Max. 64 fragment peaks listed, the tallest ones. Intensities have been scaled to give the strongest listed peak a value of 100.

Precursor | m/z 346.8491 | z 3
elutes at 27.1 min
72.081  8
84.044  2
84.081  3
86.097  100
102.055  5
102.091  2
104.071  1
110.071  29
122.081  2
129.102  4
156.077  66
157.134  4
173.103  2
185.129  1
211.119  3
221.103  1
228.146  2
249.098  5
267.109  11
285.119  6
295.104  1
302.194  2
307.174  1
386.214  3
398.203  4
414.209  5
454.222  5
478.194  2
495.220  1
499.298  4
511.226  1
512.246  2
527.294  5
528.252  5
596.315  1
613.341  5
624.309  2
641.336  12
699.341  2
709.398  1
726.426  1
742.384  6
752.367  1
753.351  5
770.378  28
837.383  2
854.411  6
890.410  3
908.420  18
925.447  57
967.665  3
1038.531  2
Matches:
1. LARGENLEH [probable]
Molecular formula: C43H71N15O15 | Monoisotopic mass: 1037.5254 Da | Error: +0.1 ppm | Matched intensity: 78% | Bonds covered: 6 of 8 | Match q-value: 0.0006 | Protein match: Vesicle-associated membrane protein 8 (VAMP8, Q9BV40) | Location: 35-43 | Measured neutral mass: 1037.525 Da | Order not fixed by the main ion series: R3-E5
Annotated peaks:
m/z 86.10: imm L/I
m/z 156.08: y1
m/z 925.45: y8
m/z 110.07: imm H
m/z 908.42: y8-NH3
m/z 641.34: b6
m/z 267.11: y2-H2O
m/z 285.12: y2
m/z 854.41: y7
m/z 527.29: b5
m/z 414.21: internal-ARGE
m/z 454.22: y8-H2O^2
m/z 613.34: a6
m/z 102.06: imm E
m/z 499.30: a5
m/z 398.20: y3
m/z 157.13: a2
m/z 837.38: y7-NH3
m/z 84.04: imm E-H2O
m/z 624.31: b6-NH3
m/z 228.15: internal-AR
m/z 512.25: y4
m/z 1038.53: prec
m/z 185.13: b2
m/z 495.22: y4-NH3

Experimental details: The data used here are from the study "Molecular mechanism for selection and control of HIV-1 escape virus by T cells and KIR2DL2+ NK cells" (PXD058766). The study covers Homo sapiens and Human immunodeficiency virus 1. Conditions of this sample: strain: CD4.221-C*12:02; material: B lymphoblastoid cells; treatment: HIV-1 NL4-3 PolV472A infection; genotype: virus Pol V472A mutant; time: 3 days post infection; extract: HLA class I peptides (W6/32 immunoprecipitation); fraction: odd fraction pool. Data were acquired on peptides that had not been treated with a protease. Source instrument: Q Exactive HF.